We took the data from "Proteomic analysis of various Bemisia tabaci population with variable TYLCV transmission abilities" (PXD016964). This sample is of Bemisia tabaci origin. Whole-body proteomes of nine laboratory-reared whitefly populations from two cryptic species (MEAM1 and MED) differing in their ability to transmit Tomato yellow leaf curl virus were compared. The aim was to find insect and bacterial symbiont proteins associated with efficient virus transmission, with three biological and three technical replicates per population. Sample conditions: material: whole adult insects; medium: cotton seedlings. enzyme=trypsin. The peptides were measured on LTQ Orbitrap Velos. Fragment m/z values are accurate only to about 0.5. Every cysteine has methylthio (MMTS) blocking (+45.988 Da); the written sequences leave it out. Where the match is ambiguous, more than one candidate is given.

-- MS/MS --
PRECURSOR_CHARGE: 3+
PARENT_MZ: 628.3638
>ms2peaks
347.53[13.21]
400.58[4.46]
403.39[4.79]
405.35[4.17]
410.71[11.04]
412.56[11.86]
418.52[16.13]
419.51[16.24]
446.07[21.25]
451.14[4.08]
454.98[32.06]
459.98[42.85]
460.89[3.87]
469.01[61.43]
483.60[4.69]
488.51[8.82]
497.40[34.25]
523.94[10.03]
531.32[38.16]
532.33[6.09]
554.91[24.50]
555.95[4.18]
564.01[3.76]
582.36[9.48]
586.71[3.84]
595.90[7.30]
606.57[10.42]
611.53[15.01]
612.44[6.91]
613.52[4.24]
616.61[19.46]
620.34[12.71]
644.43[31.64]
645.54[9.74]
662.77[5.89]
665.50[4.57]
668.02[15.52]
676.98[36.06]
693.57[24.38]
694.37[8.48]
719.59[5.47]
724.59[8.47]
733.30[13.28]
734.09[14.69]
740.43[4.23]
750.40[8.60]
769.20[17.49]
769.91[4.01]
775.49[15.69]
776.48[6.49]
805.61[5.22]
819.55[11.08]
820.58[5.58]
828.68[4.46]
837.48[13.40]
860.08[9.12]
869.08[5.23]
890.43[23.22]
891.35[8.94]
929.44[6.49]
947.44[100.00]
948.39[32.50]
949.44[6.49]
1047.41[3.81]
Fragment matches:
947.44	y9
469.01	b9(2+)
459.98	b9-H2O(2+)
531.32	y5
676.98	b13(2+)
497.40	b4 or b10(2+)
948.39	y9 iso1
644.43	y6
554.91	b11(2+)
693.57	b6
890.43	y8
769.20	b15(2+)
419.51	b8(2+)
775.49	y7
668.02	b13-H2O(2+)
611.53	b12-H2O(2+)
837.48	b8
733.30	b14(2+) or b7-NH3
347.53	b6(2+) or y3
620.34	b12(2+)
523.94	y10(2+)
860.08	b17-H2O(2+)
891.35	y8 iso1
488.51	b10-H2O(2+)
750.40	b7 or y15(2+)
724.59	b14-H2O(2+)
595.90	y12(2+)
776.48	y7 iso1
532.33	y5 iso1
869.08	b17(2+)
828.68	y16(2+)
Likeliest peptide: LNRLPVGSVGDMIIATVK (confidence 99%)
Precursor mass error: -0.8 ppm
Share of listed intensity explained: 71%
Protein match: Large ribosomal subunit protein uL14 (BEMITA_LOCUS13138, A0A9P0AMC9)
Position in protein: 49-66
Taxon: Bemisia tabaci
Neutral mass: 1882.070 Da